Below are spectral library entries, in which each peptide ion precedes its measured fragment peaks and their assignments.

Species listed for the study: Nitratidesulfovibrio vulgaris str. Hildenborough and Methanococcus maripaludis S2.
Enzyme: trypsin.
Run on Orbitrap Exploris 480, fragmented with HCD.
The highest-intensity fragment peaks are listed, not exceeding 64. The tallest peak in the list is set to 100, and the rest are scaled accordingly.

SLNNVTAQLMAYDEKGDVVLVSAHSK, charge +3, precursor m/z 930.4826
110.071 14 Imm-H
120.081 6
129.102 24 y1-H2O
136.076 9 Imm-Y
173.129 42 a2
199.181 5
201.123 21 b2
229.094 21 internal-NN
301.152 6 internal-TAQ
315.167 9 b3
328.161 12 internal-NNV
371.205 13 y3
384.190 7
412.183 13 b4-NH3
414.238 5 internal-TAQL
429.211 23 b4
483.261 12
494.228 7
497.241 28
500.286 9 a5
510.268 5 b5-H2O
511.253 17 b5-NH3
528.279 28 b5
529.276 28 y5
603.278 6
612.303 5 b6-NH3
628.343 11 y6
629.338 7
685.374 5
741.427 18 y7
742.418 7
766.341 12
823.927 8 y15++
840.496 13 y8
859.447 19 y16++
913.465 7
921.467 7
921.970 10
924.461 7 precursor-H2O+++
924.977 17 y17++
925.465 19
939.566 6 y9
981.504 19 y18++
1037.014 10 y19-NH3++
1045.540 19 y19++
1046.526 9
1081.062 33 y20++
1102.573 6
1111.606 17 y11
1122.577 9 b21-NH3++
1123.068 16 y21-NH3++
1131.582 100 y21++
1172.611 7 y22-NH3++
1181.119 22 y22++
1181.605 25
1238.130 12 y23++
1239.682 8
1295.182 13
1295.641 14
1296.169 8
1368.774 7 y13
1483.756 8 y14
1646.872 5
1717.893 5 y16
Match probability: 99%

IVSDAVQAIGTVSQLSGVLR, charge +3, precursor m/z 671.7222
101.071 10 Imm-Q
129.103 8
157.134 14
175.120 17 y1
185.130 28
185.165 55 a2
201.088 7
213.161 33 b2
216.099 11 internal-SQ
228.136 7 internal-VQ
256.167 12
274.105 12 internal-SDA
288.204 9 y2
299.173 8 internal-AVQ
315.130 8
373.173 14 internal-VSDA
385.211 7
392.715 8
416.268 10
444.296 27 y4
449.255 7
454.234 7
472.244 7
482.224 12
486.257 15 b5
499.252 9
531.327 73 y5
547.304 20
567.316 10 b6-H2O
572.268 15
585.328 14 b6
595.310 7
612.341 10
618.342 51
644.412 48 y6
685.357 14
695.349 8
713.385 14 b7
730.343 7
730.866 10
731.427 93
772.472 28 y7
784.423 33 b8
787.879 10
788.377 18
798.427 6
837.415 11
837.913 17
842.476 12 y8-NH3
844.513 22
859.505 100 y8
894.458 8
896.493 9
897.505 15 b9
924.483 7
958.562 56 y9
1037.584 9
1059.616 12 y10
1087.597 17
1098.629 14 y11-H2O
1116.642 53 y11
1158.634 22
1229.703 13
1300.768 6 y13
Match probability: 99%

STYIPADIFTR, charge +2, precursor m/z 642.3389
101.072 1
102.055 2
104.053 2
110.072 4
116.071 1
120.081 3 Imm-F
129.103 5
136.076 35 Imm-Y
143.082 2
143.119 1
157.135 1
159.093 1
161.093 2 a2
169.098 1 internal-PA
171.077 2 b2-H2O
175.120 7 y1
189.088 3 b2
201.124 1
242.152 1
249.161 7 internal-YI-CO
277.157 1 internal-YI
284.124 2 internal-PAD
334.141 37 b3-H2O
352.152 13 b3
355.235 2
391.681 1
397.212 2 internal-IPAD
410.223 10 y7++
423.235 1 y3
437.244 2 a4
440.210 1
465.236 2 b4
536.322 9 y4
559.326 1
625.410 2
651.348 3 y5
671.333 1
672.406 1
696.705 1
697.401 4
722.385 4 y6
724.367 1
777.423 1
784.398 1
785.875 1
801.422 1 y7-H2O
802.418 3 y7-NH3
803.442 2
811.398 2
819.440 100 y7
833.966 1
842.410 1
860.465 3
882.435 3
921.462 1
932.526 7 y8
953.470 3
973.549 1
1095.589 5 y9
Match probability: 99%

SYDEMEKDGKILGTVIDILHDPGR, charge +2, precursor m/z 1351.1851
129.103 2
150.121 2
150.138 4
150.176 4
150.194 8
150.232 2
150.250 4
175.119 4 y1
312.168 1 y3-NH3
329.194 100 y3
366.128 1 b3
444.221 7 y4
495.173 3 b4
550.220 1
581.280 6 y5
626.216 2 b5
694.365 6 y6
755.255 3 b6
807.449 16 y7
922.479 5 y8
974.059 4 y18++
974.558 5 y18++ M+1
980.366 2 b8-H2O
998.379 16 b8
1035.565 4 y9
1036.553 2
1038.599 1
1039.086 2
1055.397 2 b9
1104.107 2 y20++
1104.603 4 y20++ M+1
1105.088 2
1134.635 3 y10
1135.624 2
1160.106 1 y21-NH3++
1168.619 5 y21++
1183.500 6 b10
1187.588 2
1226.140 1 y22++
1235.674 3 y11
1278.567 3 b11-H2O
1292.696 10 y12
1296.584 6 b11
1321.177 1
1321.650 1
1333.677 2
1342.181 10 precursor-H2O++
1342.679 23 precursor-NH3++
1375.804 2
1405.784 9 y13
1409.667 6 b12
1466.684 1 b13
1518.871 5 y14
1567.734 1 b14
1666.819 1 b15
1703.999 7 y16
1705.954 1
1819.007 2 y17
1894.930 3 b17
1895.911 3
2008.993 1
2373.180 2 b21
Match probability: 99%